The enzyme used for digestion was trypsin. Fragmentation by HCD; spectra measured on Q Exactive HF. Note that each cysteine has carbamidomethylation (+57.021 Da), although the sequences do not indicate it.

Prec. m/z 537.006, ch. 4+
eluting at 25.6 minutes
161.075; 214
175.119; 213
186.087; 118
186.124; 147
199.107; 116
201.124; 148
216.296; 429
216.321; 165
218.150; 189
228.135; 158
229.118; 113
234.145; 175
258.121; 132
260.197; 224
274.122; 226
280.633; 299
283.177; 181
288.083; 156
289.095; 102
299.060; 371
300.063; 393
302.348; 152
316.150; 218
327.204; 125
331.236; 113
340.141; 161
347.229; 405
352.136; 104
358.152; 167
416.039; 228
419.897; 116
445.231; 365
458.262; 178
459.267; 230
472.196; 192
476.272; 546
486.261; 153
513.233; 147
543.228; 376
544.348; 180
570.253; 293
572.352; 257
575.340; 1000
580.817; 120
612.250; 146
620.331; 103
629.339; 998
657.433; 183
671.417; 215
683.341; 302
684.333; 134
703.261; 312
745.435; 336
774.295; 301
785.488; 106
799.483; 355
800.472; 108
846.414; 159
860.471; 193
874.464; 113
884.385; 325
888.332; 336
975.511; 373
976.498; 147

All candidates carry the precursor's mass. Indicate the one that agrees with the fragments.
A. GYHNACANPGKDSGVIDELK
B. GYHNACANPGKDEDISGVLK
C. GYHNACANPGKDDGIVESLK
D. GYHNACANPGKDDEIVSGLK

Option: C; peptide: GYHNACANPGKDDGIVESLK. Compare the matched b and y ions: 13 for A, 13 for B, 17 for C and 14 for D.

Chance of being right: 0.99
Fragment annotation:
ion	m/z
int. NA	186.087
int. GK	186.124
int. SL	201.124
int. VE	229.118
y2+	260.197
int. PGK	283.177
int. DDG	288.083
int. VES	316.150
b3-H2O+	340.141
y3+	347.229
b6++	352.136
b3+	358.152
y12+++	419.897
y4-H2O+	458.262
b4+	472.196
y4+	476.272
int. PGKDD	513.233
b5+	543.228
int. PGKDDG	570.253
y5+	575.340
y11++	580.817
y12-H2O++	620.331
y12++	629.339
b6+	703.261
y7+	745.435
b7+	774.295
y8+	860.471
b8+	888.332
y9+	975.511
Likely also present: LCQVLGVQR (2+, m/z 536.80): y1+ 175.119, b2+ 274.122, y4+ 459.267, y5+ 572.352, y6+ 671.417, y7+ 799.483